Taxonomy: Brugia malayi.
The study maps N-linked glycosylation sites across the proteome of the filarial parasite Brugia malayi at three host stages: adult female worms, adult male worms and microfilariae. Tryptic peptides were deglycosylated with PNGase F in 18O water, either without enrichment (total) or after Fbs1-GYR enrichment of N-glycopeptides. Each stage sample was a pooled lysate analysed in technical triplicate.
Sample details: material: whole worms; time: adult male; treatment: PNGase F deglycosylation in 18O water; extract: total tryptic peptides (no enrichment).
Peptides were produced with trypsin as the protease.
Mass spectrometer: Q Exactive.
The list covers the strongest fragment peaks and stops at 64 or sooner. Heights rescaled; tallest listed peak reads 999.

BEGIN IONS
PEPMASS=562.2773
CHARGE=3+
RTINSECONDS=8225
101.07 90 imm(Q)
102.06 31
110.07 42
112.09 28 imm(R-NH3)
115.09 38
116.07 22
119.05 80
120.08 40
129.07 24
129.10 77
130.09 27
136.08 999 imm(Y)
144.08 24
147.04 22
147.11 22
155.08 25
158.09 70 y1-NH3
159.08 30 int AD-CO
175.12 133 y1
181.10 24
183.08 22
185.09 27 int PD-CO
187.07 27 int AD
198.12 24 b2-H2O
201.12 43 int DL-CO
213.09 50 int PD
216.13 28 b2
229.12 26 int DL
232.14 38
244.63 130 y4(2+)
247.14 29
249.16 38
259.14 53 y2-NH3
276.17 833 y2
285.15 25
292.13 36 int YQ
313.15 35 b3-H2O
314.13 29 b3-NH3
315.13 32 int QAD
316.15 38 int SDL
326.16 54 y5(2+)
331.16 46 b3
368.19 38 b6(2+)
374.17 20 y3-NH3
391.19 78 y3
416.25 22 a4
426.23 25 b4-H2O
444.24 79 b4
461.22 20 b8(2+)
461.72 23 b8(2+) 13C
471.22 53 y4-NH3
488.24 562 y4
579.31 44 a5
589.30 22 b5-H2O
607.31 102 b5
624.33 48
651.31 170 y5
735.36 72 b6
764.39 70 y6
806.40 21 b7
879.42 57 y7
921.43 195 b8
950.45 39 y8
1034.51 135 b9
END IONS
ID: KSDLYQADLYPDTR
ID confidence: 99%
Modifications: none
Molecular formula: C74H113N19O26
Share of listed intensity explained: 87%
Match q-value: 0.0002
Neutral mass: 1683.810 Da
Stretches of unproven order: K1-S2